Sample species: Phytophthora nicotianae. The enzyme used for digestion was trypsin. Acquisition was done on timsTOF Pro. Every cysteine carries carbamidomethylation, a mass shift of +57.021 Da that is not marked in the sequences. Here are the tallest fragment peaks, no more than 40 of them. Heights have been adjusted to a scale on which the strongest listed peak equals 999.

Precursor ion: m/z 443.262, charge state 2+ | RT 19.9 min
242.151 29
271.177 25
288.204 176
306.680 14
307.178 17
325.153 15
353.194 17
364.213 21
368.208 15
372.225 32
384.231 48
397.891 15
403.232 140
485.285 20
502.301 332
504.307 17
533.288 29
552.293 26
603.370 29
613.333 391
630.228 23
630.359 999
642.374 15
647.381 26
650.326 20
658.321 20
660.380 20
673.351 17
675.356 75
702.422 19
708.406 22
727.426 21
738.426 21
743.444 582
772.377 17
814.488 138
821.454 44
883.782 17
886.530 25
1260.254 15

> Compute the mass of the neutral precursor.
884.509 Da. Working: subtract the proton mass 1.00728 from the m/z, then multiply by 2.

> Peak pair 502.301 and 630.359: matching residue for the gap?
Gap 128.058: glutamine (Q), residue mass 128.059.

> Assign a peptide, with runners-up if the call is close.
AALQVDLR
Certainty: 99%

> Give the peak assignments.
m/z 242.15: internal LQ
m/z 271.18: y_2-NH3
m/z 288.20: y_2
m/z 306.68: y_5-H2O²⁺
m/z 372.23: y_6²⁺
m/z 403.23: y_3
m/z 502.30: y_4
m/z 613.33: y_5-NH3
m/z 630.36: y_5
m/z 743.44: y_6
m/z 814.49: y_7

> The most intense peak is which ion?
Peak m/z 630.359 -> y_5: the last 5 residues (QVDLR), charge 1+.

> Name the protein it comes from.
Calcium-transporting ATPase (L914_21162, W2M4E3), residues 36 to 43 (other genes whose proteins hold it: 3).

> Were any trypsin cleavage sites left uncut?
No.

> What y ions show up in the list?
y2, y3, y4, y5, y6 and y7.